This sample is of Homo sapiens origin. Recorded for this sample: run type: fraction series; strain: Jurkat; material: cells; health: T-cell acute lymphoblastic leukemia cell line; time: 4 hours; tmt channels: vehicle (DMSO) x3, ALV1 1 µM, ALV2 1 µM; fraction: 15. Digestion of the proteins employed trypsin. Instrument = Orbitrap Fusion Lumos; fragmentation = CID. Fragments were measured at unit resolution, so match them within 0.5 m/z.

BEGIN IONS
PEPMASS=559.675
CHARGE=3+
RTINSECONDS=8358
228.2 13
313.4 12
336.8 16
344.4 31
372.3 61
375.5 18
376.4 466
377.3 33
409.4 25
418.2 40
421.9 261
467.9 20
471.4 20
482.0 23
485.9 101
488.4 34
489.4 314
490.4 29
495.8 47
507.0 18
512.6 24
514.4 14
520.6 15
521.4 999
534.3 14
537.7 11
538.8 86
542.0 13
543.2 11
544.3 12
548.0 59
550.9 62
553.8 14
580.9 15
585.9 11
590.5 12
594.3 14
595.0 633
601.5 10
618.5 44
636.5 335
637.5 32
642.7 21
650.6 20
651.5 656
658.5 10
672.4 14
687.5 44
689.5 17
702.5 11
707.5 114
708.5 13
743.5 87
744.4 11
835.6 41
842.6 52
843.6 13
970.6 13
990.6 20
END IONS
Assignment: (tmt)-GVQSAAVQAFLK(tmt), almost certain, 99%
PTMs: a TMT 6/10/11-plex tag on the N-terminus and a TMT 6/10/11-plex tag on K12
Theoretical neutral mass: 1676.0027 Da
Matched intensity: 85%
From protein: Protein SPT2 homolog (SPTY2D1, Q68D10)
Marked peaks: 372.3 = b6^2; 376.4 = y1; 377.3 = y1+i; 421.9 = b7^2; 467.9 = y6^2; 471.4 = y2-H2O; 485.9 = b8^2; 489.4 = y2; 490.4 = y2+i; 521.4 = b9^2; 538.8 = y8^2; 595.0 = b10^2; 618.5 = y3-H2O; 636.5 = y3; 651.5 = b11^2; 707.5 = y4; 708.5 = y4+i; 743.5 = b6; 744.4 = b6+i; 835.6 = y5; 842.6 = b7; 843.6 = b7+i